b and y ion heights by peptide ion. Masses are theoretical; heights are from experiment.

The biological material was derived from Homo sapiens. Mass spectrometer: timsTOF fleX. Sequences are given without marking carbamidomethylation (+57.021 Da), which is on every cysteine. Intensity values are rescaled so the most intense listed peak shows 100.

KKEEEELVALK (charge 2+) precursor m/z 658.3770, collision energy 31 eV
331.234 86 y3
773.368 53 b6
886.452 98 b7
930.514 92 y8
985.520 100 b8
1056.557 44 b9
1059.557 47 y9
1169.641 73 b10
1187.652 34 y10

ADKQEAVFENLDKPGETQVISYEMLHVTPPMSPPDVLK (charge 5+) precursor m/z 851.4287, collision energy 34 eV
378.219 63 y7²⁺
443.225 69 b4
509.746 29 b9²⁺
540.792 100 y10²⁺
566.767 81 b10²⁺
571.345 27 y5
572.267 7 b5
623.309 57 b11²⁺
643.305 56 b6
668.398 41 y6
709.379 50 y13²⁺
742.373 58 b7
744.870 36 b13²⁺
755.430 49 y7
886.429 60 b16²⁺
886.470 37 y8
889.441 7 b8
895.963 36 y16²⁺
936.952 64 b17²⁺
977.494 31 y17²⁺
983.523 42 y9
1000.982 46 b18²⁺
1018.484 9 b9
1021.010 55 y18²⁺
1050.516 19 b19²⁺
1077.552 8 y19²⁺
1080.576 25 y10
1127.087 17 y20²⁺
1132.527 43 b10
1296.627 42 b23²⁺
1362.147 7 b24²⁺

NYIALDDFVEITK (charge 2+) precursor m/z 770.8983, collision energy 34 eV
278.114 68 b2
391.198 100 b3
736.424 42 y6
966.478 50 y8
1079.562 31 y9
1150.599 35 y10
1263.683 38 y11

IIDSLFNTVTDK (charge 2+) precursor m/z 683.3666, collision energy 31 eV
342.202 40 b3
363.187 31 y3
429.234 38 b4
462.256 31 y4
542.318 6 b5
563.304 40 y5
677.346 13 y6
689.387 33 b6
803.430 40 b7
824.415 91 y7
904.477 22 b8
937.499 36 y8
1003.546 41 b9
1024.531 42 y9
1139.558 100 y10
1252.642 6 y11